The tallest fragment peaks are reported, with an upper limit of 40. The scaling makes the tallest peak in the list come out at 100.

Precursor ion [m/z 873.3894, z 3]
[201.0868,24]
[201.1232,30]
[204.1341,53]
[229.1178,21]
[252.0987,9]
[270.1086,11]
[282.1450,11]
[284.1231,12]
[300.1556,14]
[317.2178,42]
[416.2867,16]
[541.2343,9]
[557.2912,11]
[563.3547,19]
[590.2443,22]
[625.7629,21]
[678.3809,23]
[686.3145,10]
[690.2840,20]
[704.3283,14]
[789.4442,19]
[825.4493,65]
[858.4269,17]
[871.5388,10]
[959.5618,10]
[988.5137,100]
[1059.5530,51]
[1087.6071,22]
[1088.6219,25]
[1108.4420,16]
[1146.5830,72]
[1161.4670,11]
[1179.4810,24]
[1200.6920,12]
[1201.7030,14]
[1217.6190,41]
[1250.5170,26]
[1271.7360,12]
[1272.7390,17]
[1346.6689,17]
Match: EVASGLM[Oxidation]SSDDAAEASAYFDFVIGK + a sodium ion in place of a proton (+21.982 Da) (site open)
Confidence in the match: high
Runners-up: none
From protein: Allophycocyanin alpha chain (apcA, Q01951) | Location: 135-159 | Organism: Synechocystis sp. | Neutral mass: 2617.146 Da
Labelled peaks: 988.5137 y8, 1146.5830 y10, 825.4493 y7, 204.1341 y2, 1059.5530 y9, 317.2178 y3, 1217.6190 y11, 201.1232 a2, 1250.5170 b13, 1179.4810 b12, 678.3809 y6, 229.1178 b2, 563.3547 y5, 416.2867 y4, 1108.4420 b11, 300.1556 b3, 704.3283 b7, 282.1450 b3-H2O, 1161.4670 b12-H2O, 557.2912 b6, 686.3145 b7-H2O

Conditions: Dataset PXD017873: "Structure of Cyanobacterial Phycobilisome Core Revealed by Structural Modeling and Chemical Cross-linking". Sample origin: Synechocystis sp. PCC 6803 substr. GT-S. Recorded for this sample: treatment: BS3 chemical cross-linking. The digest was prepared with trypsin. Note that the instrument was Q Exactive HF.